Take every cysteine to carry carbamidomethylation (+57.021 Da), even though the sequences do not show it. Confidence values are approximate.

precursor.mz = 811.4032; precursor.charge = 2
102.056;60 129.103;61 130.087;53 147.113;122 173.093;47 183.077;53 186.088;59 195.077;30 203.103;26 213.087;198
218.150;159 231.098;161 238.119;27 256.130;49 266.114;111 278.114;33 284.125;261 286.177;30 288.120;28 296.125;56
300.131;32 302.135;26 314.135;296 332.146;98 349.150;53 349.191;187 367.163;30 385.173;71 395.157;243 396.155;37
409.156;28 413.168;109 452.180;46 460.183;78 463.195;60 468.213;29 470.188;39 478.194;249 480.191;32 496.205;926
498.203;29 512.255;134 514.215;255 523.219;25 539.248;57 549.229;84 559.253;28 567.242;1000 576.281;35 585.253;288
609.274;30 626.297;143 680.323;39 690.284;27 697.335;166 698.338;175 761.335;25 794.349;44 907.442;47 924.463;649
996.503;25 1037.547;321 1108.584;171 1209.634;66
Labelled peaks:
ion	m/z
y1	147.11
y2	218.15
y3	349.19
y4	512.26
y5	626.30
y6	697.34
y8	924.46
y9	1037.55
y10	1108.58
y11	1209.63
b2	183.08
b3	284.13
b4	413.17
b5	514.22
b6	585.25
b7	698.34
b10	996.50
y1-H2O	129.10
y1-NH3	130.09
y5-NH3	609.27
y7-NH3	794.35
b3-H2O	266.11
b4-H2O	395.16
b5-H2O	496.21
b6-H2O	567.24
b7-H2O	680.32
a3	256.13
a4	385.17
AT internal	173.09
NA internal	186.09
TE-CO internal	203.10
TE-H2O internal	213.09
TE internal	231.10
NY internal	278.11
TAI internal	286.18
NAN internal	300.13
ATE internal	302.14
TET-H2O internal	314.14
TET internal	332.15
ANY internal	349.15
NYM internal	409.16
NANY internal	463.20
ANYM internal	480.19
imm(E)	102.06
Sequence: (pyro)-QATETAILNANYMAK (99%)
Formula: C70H112N18O24S
Calculated monoisotopic mass: 1620.7818 Da
Precursor mass error: +6.2 ppm
Matched intensity: 88%
From protein: Glycine dehydrogenase (decarboxylating), mitochondrial (GLDC, P23378)
Position in protein: 828-842
Organism: Homo sapiens
Precursor neutral mass: 1620.792 Da
Order not fixed by the main ion series: Q1-A2, L8-N9

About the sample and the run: The biological material was derived from Homo sapiens. Conditions of this sample: method: Q Exactive, LC-MS/MS. Digestion was done with trypsin. Fragmentation was carried out by HCD.